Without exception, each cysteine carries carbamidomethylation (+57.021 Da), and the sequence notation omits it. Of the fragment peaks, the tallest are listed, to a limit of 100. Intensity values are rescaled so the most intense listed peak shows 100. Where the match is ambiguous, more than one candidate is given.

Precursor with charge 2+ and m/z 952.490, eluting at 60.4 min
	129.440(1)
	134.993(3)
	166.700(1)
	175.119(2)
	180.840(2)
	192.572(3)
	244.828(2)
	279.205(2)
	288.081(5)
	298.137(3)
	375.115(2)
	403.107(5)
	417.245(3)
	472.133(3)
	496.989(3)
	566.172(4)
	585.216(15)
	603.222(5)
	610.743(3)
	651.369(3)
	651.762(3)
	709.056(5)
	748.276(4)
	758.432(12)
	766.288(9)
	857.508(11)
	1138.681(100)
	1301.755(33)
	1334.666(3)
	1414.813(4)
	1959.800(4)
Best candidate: DGDDSLYPIAVLIDELR
Probability: 0.99
Matched intensity: 84%
Observed mass: 1902.965 Da
Fragment annotation: y1 = 175.12; b3 = 288.08; a4 = 375.12; b4 = 403.11; y3 = 417.25; b5-H2O = 472.13; b6-H2O = 585.22; b6 = 603.22; y11^2 = 651.37; b7-H2O = 748.28; y6 = 758.43; b7 = 766.29; y7 = 857.51; y10 = 1138.68; y11 = 1301.76; y12 = 1414.81

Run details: The sample material stems from Homo sapiens. Ions fragmented via HCD.